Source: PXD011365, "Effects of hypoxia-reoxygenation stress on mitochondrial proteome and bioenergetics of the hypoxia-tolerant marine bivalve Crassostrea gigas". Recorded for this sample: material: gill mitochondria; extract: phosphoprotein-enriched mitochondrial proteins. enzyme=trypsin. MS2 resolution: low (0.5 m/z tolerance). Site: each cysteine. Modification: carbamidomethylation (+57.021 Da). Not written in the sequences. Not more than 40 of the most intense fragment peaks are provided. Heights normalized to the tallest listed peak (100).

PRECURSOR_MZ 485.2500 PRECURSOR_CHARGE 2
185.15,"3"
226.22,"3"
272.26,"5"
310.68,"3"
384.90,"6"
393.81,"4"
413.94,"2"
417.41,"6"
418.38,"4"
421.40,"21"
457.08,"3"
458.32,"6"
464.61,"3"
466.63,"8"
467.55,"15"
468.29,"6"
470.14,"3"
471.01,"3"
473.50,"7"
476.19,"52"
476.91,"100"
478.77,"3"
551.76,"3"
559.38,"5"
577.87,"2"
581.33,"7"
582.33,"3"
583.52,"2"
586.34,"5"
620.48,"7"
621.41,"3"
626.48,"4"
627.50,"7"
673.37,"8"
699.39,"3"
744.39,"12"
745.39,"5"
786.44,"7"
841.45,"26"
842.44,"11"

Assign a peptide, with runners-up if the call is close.
* KPYYWGR | 90%

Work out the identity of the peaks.
b2 226.22
y6 2+ 421.40
prec-H2O 2+ 476.19
y4 581.33
y4 M+1 582.33
y5 744.39
y5 M+1 745.39
y6 841.45
y6 M+1 842.44